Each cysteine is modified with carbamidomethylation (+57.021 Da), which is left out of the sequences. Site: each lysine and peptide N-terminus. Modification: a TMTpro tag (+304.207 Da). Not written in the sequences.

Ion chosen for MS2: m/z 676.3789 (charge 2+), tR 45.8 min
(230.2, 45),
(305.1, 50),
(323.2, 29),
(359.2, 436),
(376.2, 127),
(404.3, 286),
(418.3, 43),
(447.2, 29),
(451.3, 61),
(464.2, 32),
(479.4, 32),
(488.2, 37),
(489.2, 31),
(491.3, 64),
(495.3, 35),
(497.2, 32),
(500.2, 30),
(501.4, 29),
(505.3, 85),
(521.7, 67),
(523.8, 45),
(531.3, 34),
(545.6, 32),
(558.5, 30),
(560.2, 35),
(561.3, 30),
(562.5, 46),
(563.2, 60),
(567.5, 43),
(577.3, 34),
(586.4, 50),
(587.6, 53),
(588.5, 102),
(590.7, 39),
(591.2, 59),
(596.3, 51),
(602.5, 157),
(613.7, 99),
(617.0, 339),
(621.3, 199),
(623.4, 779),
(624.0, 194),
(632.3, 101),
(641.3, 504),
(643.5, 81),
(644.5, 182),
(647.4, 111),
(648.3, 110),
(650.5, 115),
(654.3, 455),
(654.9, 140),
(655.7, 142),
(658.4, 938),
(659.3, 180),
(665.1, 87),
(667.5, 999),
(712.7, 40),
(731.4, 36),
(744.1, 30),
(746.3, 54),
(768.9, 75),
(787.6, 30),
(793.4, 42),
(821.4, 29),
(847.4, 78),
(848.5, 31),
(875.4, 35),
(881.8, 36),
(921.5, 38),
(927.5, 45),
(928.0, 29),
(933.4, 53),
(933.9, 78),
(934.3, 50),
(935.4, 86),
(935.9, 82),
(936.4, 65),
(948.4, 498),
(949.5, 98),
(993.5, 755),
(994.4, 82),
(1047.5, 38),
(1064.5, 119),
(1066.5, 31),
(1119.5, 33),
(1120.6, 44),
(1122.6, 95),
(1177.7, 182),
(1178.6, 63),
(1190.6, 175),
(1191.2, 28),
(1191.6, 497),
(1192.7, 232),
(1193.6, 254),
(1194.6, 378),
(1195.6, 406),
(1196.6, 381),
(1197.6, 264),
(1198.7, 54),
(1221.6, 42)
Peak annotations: y3 +ALR 359.2, y5 +GD 531.3, y6 +Q 659.3, y8 +TS 847.4, y9 +T 948.4, b1 +V 404.3, b2 +T 505.3, b5 +TSQ 821.4, b7 +GD 993.5, b8 +A 1064.5, b9 +L 1177.7, b3-H2O 588.5, b8-NH3 1047.5, a1 376.2, p-H2O++ 667.5, y8 isotope 848.5, y9 isotope 949.5, b7 isotope 994.4, b9 isotope 1178.6
Proposed peptides:
  VTTSQGDALR (confidence 99%)
PTMs: only the fixed ones
Calculated mass: 1350.7428 Da
Mass error: +0.3 ppm
Share of listed intensity explained: 30%
Cleavages seen: 7 of 9
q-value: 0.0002
Taxon: Streptomyces formicae

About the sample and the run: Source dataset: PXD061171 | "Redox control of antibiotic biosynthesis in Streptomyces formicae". Source organism: Streptomyces formicae. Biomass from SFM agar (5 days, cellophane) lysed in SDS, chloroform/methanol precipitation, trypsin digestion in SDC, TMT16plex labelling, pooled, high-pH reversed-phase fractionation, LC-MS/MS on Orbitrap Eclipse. The protein sample was treated with trypsin for digestion. Instrument: Orbitrap Eclipse; fragmentation: CID. Fragment masses are of low resolution, good to about 0.5 m/z.